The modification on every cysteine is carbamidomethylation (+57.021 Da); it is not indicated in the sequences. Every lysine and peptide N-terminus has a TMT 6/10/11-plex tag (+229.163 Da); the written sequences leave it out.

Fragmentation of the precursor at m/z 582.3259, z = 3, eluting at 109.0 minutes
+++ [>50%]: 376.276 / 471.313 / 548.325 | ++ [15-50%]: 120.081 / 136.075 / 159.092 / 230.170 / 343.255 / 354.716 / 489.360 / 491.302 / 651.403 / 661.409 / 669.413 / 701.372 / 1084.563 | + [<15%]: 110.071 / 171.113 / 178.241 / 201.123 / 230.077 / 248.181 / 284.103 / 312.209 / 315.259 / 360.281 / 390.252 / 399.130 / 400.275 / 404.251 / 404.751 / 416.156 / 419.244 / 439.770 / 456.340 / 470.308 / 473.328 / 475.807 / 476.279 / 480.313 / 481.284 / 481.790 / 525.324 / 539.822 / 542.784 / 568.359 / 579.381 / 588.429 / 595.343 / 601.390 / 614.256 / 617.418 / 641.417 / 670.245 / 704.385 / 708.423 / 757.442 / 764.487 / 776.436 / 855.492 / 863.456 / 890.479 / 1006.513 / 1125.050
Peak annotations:
y1 376.276
y2 491.302
y3 548.325
y4 661.409
y5 776.436
y6 890.479
b1 343.255
b2 471.313
b4 669.413
b5 855.492
b7 1084.563
b4-H2O 651.403
a1 315.259
a4 641.417
internal-LG 171.113
internal-ND 230.077
internal-WND 416.156
internal-PTWND 614.256
imm. W 159.092
cleaved tag 230.170
First choice: LQPTWNDLGDK - 0.99
Mods: only the fixed ones
Chemical formula: C73[13C]8H127N17[15N]2O23
Calculated monoisotopic mass: 1743.9561 Da
Precursor mass error: -0.1 ppm
Explained intensity: 58%
Species: Felis catus
Residues the ladder does not order: P3-T4

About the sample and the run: The sample was prepared from Felis catus. Sample conditions: material: kidney medulla. Proteins were digested with trypsin. Recorded on Orbitrap Fusion Lumos.